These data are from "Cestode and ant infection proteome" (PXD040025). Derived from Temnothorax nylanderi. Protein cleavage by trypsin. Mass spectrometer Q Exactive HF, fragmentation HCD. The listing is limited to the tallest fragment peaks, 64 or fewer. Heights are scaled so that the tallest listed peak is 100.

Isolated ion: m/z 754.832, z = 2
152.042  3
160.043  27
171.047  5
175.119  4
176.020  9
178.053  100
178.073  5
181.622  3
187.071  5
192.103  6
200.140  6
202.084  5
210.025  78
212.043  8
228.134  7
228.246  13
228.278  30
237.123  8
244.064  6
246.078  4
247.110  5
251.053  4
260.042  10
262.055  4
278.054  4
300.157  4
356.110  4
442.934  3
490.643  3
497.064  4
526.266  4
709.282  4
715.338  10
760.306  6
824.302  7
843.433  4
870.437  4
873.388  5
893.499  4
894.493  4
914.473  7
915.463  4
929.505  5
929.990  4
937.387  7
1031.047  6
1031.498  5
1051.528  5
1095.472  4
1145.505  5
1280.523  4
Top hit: DALNSALDEEM(+15.99)ER, probability 90%
PTMs: oxidation on M11
Theoretical neutral mass: 1507.6461 Da
Bond coverage: 7 of 12
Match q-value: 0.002
Neutral mass: 1507.649 Da
Order taken from the database: D1-A2, S5-A6, E9-E12
Peak annotations: y1 at 175.119, b2 at 187.071, b3 at 300.157, y5 at 709.282, y6-CH4SO at 760.306, y6 at 824.302, y7 at 937.387, y9 at 1095.472, y10-CH4SO at 1145.505